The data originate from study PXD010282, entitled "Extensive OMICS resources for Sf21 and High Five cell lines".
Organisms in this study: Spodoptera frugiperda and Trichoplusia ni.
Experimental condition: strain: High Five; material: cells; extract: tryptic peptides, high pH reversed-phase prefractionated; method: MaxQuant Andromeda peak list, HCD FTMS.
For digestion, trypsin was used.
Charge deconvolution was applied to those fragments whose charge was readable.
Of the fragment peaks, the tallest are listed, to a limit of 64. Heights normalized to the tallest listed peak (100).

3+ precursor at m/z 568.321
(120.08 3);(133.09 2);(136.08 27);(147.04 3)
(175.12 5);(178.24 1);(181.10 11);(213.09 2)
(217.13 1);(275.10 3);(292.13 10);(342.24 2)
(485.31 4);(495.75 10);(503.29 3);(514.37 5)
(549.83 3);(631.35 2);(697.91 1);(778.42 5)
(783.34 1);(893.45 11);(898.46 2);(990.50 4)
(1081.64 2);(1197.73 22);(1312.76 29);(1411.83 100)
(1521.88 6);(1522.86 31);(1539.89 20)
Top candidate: YQVDVEALRDILLR
Conf.: 0.99
Mods: none
Calculated monoisotopic mass: 1701.9414 Da
Share of listed intensity explained: 81%
Bonds covered: 8 of 13
Source protein: Atlastin-like isoform X1 (LOC113501762, A0A7E5WDP5)
Location: 26-39
Protein's organism: Trichoplusia ni
Order not shown by the fragments: A7-D10
Peaks accounted for:
(120.08 3) ?;(133.09 2) ?;(136.08 27) imm(Y);(147.04 3) ?
(175.12 5) y1;(178.24 1) ?;(181.10 11) ?;(213.09 2) ?
(217.13 1) ?;(275.10 3) b2-NH3;(292.13 10) b2;(342.24 2) ?
(485.31 4) y8²⁺;(495.75 10) ?;(503.29 3) ?;(514.37 5) y4
(549.83 3) y9²⁺;(631.35 2) ?;(697.91 1) y12-NH3²⁺;(778.42 5) ?
(783.34 1) ?;(893.45 11) ?;(898.46 2) ?;(990.50 4) ?
(1081.64 2) y9-NH3;(1197.73 22) y10;(1312.76 29) y11;(1411.83 100) y12
(1521.88 6) y13-H2O;(1522.86 31) y13-NH3;(1539.89 20) y13